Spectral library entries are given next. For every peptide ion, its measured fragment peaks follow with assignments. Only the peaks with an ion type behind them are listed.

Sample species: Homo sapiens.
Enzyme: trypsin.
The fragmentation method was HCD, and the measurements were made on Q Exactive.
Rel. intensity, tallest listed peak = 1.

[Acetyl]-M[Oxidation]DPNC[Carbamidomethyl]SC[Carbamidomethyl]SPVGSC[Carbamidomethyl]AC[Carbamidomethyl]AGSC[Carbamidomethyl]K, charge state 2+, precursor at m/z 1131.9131
147.113 ... 0.06 (y1)
185.092 ... 0.05 (internal-SP)
190.054 ... 0.15 (b1)
212.103 ... 0.27 (internal-PN)
213.087 ... 0.06 (internal-DP)
305.084 ... 0.10 (b2)
307.143 ... 0.24 (y2)
327.131 ... 0.22 (internal-DPN)
372.135 ... 0.14 (internal-PNC[Carbamidomethyl])
394.176 ... 0.22 (y3)
402.131 ... 0.06 (b3)
451.197 ... 0.49 (y4)
459.164 ... 0.15 (internal-PNC[Carbamidomethyl]S)
487.159 ... 0.12 (internal-DPNC[Carbamidomethyl])
516.176 ... 0.18 (b4)
522.235 ... 0.42 (y5)
612.207 ... 0.06 (b5-CH4SO)
676.209 ... 0.41 (b5)
682.265 ... 0.31 (y6)
706.226 ... 0.08 (internal-PNC[Carbamidomethyl]SC[Carbamidomethyl]S)
745.223 ... 0.08 (b6-H2O)
753.296 ... 0.19 (y7)
763.228 ... 0.06 (b6)
913.341 ... 0.27 (y8)
971.357 ... 0.09 (y18-NH3++)
979.871 ... 0.25 (y18++)
1000.349 ... 0.20 (y9)
1039.372 ... 0.09 (y10-H2O)
1057.390 ... 1.00 (y10)
1235.495 ... 0.10 (y12-H2O)
1253.511 ... 0.79 (y12)
1340.535 ... 0.32 (y13)
1587.575 ... 0.15 (y15)
Conf.: confident